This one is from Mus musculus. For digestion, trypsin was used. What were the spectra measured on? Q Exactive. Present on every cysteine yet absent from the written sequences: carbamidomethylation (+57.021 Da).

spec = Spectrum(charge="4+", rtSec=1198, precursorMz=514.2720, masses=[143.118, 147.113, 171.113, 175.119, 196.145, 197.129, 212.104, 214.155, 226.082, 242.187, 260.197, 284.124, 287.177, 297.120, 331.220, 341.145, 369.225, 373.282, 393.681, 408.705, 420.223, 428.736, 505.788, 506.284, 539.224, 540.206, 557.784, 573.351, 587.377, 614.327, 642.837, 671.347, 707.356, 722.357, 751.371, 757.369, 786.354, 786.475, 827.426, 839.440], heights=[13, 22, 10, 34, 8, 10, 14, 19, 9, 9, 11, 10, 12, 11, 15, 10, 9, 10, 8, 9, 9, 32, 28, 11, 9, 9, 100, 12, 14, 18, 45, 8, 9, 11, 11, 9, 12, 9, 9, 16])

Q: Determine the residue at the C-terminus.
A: Arginine [R].

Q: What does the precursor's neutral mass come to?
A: Result 2053.059 Da; calc: (m/z − 1.00728) × 4.

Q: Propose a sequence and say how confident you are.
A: LKTSPNEGLSGNPADLERR - very strong, 99%

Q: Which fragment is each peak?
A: {"143.118": "internal-GL-28", "171.113": "internal-GL", "175.119": "y1", "212.104": "internal-PN", "242.187": "b2", "284.124": "internal-PAD", "287.177": "y4^2", "331.220": "y2", "341.145": "internal-PNE", "420.223": "y7-17^2", "428.736": "y7^2", "557.784": "y10^2", "573.351": "y4", "614.327": "y11^2", "642.837": "y12^2", "671.347": "y5-17", "707.356": "y13^2", "827.426": "b8", "839.440": "y7-17"}

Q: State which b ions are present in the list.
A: b2 and b8.